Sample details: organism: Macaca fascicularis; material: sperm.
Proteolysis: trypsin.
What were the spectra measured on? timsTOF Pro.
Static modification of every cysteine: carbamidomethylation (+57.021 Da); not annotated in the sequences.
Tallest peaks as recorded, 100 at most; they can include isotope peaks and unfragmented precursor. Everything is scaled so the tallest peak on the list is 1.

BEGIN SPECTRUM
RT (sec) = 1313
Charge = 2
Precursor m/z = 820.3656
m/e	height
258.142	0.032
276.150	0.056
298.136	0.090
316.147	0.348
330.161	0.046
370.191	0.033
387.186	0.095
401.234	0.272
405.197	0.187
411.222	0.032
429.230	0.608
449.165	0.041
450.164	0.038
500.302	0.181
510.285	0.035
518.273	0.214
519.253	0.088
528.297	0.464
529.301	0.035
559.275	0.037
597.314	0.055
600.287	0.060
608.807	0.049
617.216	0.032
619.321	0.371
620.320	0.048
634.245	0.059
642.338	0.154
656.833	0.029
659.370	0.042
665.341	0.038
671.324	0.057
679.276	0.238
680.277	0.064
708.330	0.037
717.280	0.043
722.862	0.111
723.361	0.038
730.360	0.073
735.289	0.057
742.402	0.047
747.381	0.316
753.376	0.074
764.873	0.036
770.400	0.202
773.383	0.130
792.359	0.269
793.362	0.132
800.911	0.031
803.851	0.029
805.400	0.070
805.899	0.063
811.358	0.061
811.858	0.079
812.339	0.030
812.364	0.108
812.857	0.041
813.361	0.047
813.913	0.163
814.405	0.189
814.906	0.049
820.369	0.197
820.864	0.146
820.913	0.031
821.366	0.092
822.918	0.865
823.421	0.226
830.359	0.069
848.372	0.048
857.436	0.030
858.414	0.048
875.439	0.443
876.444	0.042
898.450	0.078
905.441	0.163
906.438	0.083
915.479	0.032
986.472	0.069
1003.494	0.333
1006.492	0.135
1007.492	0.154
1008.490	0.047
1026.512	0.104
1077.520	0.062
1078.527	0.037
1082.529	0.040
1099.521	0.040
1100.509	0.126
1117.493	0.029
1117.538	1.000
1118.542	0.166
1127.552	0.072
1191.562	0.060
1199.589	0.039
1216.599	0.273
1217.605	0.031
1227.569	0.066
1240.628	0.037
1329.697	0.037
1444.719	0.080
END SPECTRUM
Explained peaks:
519.253 → y4
679.276 → y5 +C
792.359 → y6 +L
905.441 → y7 +I
1006.492 → y8 +T
1077.520 → y9 +A
1191.562 → y10 +N
449.165 → b4
634.245 → b6 +NA
735.289 → b7 +T
848.372 → b8 +I
617.216 → b6-NH3
717.280 → b7-H2O
830.359 → b8-H2O
811.358 → prec-H2O(2+)
811.858 → prec-NH3(2+)
820.369 → prec(2+)
680.277 → y5 13C
793.362 → y6 13C
812.364 → prec-NH3(2+) 13C
820.864 → prec(2+) 13C
821.366 → prec(2+) 13C2
906.438 → y7 13C
1007.492 → y8 13C
1008.490 → y8 13C2
1078.527 → y9 13C
Possible identities:
1) MSTENATILCNTER [90%]
Matched intensity: 21% | Cleavages seen: 7 of 13 | Observed mass: 1638.717 Da